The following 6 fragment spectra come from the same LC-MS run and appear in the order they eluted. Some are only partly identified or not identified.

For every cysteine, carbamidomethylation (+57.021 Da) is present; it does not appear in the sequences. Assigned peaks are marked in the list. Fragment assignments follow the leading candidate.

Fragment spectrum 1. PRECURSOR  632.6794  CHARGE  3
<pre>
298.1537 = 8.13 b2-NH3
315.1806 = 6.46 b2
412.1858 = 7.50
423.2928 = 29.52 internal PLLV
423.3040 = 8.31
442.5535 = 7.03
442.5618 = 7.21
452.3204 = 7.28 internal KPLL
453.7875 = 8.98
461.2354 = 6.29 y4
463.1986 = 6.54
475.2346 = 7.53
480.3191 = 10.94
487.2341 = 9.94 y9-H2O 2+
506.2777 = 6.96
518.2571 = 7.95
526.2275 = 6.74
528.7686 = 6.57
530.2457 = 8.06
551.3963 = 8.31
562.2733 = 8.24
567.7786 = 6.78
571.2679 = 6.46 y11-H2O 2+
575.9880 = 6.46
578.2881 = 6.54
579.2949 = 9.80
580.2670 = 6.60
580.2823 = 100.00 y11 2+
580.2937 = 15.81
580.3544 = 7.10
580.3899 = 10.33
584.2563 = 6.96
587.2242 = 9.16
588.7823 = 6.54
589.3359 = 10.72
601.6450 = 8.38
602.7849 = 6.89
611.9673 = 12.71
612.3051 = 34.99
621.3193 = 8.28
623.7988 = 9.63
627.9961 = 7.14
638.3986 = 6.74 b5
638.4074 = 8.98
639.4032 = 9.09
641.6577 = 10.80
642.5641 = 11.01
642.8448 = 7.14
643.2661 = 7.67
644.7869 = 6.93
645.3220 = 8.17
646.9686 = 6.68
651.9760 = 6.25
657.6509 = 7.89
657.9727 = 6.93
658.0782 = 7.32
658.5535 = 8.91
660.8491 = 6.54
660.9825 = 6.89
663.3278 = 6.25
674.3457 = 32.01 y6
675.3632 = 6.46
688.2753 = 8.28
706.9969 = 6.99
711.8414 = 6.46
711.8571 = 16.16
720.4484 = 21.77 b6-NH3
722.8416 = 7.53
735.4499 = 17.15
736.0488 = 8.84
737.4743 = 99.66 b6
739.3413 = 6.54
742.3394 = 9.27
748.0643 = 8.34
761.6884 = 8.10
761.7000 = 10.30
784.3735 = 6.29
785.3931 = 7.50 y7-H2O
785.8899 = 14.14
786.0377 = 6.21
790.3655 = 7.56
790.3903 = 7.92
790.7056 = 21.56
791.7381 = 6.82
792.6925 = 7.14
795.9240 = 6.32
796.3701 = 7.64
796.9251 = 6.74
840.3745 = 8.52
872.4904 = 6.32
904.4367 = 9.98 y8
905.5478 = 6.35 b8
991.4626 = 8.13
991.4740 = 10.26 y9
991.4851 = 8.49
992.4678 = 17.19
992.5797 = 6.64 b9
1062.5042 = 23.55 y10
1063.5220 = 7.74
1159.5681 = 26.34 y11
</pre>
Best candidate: WKPLLVPASTENVNEAK
Estimated probability: 99%
Protein match: Inter-alpha-trypsin inhibitor heavy chain H4 (ITIH4, Q3T052)

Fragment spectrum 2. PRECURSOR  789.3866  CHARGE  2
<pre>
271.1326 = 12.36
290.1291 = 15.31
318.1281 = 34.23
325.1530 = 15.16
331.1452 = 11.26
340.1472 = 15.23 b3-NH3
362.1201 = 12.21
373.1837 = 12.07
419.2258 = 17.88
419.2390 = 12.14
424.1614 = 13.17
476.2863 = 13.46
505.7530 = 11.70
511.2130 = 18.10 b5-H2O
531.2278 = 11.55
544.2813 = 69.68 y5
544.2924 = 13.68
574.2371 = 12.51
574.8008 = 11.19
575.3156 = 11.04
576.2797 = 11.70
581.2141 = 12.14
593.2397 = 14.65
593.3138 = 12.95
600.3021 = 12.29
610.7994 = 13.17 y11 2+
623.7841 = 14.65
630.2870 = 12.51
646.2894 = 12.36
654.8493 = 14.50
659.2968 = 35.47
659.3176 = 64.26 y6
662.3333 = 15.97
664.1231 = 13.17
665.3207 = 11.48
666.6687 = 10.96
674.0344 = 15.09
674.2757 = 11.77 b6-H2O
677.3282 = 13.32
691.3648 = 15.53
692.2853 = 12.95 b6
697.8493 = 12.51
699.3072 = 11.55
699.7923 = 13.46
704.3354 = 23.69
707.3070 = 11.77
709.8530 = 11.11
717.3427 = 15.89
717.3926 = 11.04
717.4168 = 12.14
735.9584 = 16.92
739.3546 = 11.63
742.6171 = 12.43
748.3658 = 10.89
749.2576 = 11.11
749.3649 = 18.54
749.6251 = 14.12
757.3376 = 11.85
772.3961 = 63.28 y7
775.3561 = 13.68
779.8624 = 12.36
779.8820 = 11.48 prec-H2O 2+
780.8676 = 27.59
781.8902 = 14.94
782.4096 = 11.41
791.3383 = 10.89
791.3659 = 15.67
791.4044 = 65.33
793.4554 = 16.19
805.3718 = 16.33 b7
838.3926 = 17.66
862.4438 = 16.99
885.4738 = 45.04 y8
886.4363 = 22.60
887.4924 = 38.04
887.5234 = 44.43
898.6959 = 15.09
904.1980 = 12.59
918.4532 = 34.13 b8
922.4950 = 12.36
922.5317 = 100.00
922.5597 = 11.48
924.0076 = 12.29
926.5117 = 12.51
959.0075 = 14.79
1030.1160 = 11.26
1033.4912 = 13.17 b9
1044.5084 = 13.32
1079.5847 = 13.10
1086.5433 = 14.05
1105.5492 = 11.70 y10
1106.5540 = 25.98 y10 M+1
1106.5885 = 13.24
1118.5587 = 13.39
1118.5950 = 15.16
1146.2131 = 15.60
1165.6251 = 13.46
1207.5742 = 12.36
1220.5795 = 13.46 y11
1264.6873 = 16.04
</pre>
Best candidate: ENLDGYLLDPNTGR selected as M+1
Estimated probability: 90%
Protein match: Serine/threonine specific protein phosphatases domain-containing protein (NEF87_004447, A0ABY6HZ64)

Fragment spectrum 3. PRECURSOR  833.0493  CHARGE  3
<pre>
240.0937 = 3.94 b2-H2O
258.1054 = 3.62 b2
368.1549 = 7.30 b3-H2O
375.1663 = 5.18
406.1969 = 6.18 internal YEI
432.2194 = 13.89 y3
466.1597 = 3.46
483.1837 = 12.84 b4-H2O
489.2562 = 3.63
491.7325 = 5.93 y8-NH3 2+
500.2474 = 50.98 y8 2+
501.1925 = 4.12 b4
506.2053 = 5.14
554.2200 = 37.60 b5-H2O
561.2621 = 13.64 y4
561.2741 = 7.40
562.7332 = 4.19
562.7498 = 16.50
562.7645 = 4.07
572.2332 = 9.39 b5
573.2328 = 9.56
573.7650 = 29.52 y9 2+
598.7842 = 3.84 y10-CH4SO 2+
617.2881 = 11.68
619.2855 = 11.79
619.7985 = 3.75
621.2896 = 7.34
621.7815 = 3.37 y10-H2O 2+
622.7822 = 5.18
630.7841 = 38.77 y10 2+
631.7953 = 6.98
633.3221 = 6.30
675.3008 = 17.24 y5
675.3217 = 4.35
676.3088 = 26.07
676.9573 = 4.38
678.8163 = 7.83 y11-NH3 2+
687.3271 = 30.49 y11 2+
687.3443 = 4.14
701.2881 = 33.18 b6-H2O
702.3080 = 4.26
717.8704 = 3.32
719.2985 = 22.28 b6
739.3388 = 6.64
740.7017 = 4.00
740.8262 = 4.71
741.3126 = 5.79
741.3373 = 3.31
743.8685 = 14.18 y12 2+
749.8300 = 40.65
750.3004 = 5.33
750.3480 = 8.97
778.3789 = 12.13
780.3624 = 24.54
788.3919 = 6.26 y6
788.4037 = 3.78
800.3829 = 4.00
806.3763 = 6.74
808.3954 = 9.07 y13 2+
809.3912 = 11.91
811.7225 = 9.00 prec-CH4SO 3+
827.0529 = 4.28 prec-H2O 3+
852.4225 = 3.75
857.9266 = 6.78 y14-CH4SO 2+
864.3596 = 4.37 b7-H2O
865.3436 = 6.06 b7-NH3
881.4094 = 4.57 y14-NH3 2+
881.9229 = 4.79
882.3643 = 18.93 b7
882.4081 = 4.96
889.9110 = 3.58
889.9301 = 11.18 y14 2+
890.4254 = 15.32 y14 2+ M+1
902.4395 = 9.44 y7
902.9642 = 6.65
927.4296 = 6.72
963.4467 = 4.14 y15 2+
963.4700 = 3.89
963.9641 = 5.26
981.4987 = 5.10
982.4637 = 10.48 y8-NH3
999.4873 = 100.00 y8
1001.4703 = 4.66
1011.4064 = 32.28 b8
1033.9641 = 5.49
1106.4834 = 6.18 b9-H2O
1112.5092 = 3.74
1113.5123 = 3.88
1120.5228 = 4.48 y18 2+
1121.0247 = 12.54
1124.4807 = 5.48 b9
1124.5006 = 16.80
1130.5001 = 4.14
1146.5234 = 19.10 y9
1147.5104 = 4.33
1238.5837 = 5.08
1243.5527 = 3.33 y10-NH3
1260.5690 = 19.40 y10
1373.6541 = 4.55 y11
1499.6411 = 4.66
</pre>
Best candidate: EQQN[Deamidated]AFYEILNM[Oxidation]PNLNEEQR
Estimated probability: 95%
Protein match: Immunoglobulin G-binding protein A (spa, P38507)

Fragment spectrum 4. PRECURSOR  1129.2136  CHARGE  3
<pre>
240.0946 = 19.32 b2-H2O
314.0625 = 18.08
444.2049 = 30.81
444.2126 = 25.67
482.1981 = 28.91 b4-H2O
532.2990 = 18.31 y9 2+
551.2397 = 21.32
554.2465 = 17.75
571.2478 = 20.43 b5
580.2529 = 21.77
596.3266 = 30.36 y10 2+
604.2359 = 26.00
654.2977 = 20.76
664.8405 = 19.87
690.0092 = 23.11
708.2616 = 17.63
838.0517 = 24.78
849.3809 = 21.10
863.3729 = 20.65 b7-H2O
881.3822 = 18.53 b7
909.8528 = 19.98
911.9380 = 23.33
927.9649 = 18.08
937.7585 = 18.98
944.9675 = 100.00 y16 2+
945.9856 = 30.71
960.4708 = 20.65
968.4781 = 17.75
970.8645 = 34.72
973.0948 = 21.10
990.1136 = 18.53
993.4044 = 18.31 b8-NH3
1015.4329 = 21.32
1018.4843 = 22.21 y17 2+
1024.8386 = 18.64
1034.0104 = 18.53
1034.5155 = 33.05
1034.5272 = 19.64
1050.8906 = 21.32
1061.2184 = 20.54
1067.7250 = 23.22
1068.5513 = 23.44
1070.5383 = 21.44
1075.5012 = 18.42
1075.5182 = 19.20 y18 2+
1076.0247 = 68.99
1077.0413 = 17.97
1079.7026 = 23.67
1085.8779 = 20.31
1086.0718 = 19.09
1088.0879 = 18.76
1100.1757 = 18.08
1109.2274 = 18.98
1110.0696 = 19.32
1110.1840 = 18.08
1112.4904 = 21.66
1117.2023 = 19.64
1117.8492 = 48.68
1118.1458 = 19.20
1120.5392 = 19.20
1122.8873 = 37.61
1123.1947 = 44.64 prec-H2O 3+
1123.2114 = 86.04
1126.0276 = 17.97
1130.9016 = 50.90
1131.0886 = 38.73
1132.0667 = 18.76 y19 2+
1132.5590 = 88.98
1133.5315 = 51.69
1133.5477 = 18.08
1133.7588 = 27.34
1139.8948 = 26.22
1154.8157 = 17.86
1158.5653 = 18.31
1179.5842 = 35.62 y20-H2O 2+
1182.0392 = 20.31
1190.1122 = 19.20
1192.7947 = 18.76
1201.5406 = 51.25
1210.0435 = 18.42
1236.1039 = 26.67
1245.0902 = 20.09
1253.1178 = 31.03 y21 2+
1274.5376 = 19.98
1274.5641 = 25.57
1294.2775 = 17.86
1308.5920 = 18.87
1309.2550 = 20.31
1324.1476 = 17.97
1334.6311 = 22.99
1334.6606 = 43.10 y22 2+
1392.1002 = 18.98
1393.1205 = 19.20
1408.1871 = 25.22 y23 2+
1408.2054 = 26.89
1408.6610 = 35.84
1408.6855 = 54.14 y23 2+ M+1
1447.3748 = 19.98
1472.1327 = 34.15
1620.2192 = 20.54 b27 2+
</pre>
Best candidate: EQQNAFYEILNM[Oxidation]PN[Deamidated]LNEEQRN[Deamidated]GFIQSLK
Estimated probability: 25%
Alternatives: EQQNAFYEILNM[Oxidation]PNLN[Deamidated]EEQRN[Deamidated]GFIQSLK [20%]; EQQNAFYEILNM[Oxidation]PNLNEEQ[Deamidated]RN[Deamidated]GFIQSLK [5%]; EQQNAFYEILNM[Oxidation]PNLNEEQRN[Deamidated]GFIQ[Deamidated]SLK [5%]
Same sequence; the site is what is uncertain.

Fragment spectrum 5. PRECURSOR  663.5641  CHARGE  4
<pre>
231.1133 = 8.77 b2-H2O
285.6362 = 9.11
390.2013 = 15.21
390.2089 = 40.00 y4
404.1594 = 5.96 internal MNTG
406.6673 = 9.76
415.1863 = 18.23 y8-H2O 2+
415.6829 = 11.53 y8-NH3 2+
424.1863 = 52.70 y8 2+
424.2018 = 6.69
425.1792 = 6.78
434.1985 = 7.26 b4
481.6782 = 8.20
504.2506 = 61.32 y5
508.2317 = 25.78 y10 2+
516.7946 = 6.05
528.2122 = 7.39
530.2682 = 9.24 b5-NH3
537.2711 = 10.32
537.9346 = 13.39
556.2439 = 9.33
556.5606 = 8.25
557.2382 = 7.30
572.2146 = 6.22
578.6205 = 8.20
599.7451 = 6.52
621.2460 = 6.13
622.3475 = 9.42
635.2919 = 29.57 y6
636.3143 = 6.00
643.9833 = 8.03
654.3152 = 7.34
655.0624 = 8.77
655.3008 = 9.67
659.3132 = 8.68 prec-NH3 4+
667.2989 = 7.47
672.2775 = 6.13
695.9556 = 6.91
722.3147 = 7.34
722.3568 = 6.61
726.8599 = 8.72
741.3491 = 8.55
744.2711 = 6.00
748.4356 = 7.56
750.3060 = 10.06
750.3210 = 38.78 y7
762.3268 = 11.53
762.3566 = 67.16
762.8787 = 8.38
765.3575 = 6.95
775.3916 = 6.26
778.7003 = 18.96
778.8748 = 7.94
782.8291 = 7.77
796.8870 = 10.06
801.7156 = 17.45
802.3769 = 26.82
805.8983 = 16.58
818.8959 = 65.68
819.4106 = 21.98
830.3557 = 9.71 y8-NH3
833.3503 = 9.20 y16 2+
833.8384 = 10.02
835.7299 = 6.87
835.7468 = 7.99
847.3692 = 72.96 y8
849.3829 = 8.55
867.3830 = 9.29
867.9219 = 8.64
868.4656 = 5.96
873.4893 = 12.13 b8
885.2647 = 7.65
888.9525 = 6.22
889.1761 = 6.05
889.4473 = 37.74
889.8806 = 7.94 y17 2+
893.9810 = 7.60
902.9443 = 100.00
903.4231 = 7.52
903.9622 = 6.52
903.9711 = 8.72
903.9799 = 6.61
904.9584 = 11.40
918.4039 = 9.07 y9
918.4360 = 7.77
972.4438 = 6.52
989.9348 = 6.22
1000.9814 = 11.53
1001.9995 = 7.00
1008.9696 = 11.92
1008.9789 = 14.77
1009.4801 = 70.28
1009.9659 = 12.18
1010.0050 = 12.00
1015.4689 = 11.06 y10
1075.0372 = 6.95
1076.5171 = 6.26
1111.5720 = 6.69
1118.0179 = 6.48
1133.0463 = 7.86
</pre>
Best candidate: FTANIINVIGPETDIPAPDMNTGGR with a calcium ion in place of two protons (+37.947 Da) (unlocalised)
Estimated probability: 40%

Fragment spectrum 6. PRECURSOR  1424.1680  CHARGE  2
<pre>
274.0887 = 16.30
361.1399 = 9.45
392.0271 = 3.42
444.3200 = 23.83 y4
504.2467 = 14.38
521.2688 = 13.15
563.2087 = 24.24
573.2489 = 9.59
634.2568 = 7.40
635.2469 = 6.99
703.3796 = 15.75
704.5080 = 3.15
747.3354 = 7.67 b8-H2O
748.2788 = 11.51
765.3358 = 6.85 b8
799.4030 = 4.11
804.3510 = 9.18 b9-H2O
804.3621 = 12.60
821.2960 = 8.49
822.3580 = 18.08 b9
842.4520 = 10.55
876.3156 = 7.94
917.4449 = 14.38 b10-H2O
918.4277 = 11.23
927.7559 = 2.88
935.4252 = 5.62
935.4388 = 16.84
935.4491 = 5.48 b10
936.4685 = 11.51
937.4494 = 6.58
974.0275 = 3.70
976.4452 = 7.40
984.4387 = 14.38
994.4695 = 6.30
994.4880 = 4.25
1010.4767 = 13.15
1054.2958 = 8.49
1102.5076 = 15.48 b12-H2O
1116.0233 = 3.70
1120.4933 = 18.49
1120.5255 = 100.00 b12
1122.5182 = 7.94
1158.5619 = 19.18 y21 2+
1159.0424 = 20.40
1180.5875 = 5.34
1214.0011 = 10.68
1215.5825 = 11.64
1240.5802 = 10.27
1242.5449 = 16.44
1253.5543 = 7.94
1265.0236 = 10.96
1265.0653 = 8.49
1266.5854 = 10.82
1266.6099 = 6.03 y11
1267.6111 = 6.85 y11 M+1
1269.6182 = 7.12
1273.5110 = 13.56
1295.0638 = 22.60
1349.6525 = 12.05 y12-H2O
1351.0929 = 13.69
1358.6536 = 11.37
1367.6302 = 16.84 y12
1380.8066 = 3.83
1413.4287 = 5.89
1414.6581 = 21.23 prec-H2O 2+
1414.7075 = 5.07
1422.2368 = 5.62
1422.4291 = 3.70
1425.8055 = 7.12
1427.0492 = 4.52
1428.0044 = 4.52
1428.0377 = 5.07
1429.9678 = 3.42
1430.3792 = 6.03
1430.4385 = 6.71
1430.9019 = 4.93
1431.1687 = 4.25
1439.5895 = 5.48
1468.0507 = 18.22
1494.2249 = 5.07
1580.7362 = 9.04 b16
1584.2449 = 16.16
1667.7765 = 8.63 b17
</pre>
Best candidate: SGSDAISFGIGQPDFTSPDYMNDAIIK selected as M+1
Estimated probability: 60%

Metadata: In terms of species, the sample is from Candidatus Lokiarchaeum ossiferum. The sample: material: formaldehyde-crosslinked cell lysate; treatment: IgG beads (control); extract: immunoprecipitation, on-bead digest. The proteins underwent trypsin digestion. Measured on timsTOF HT.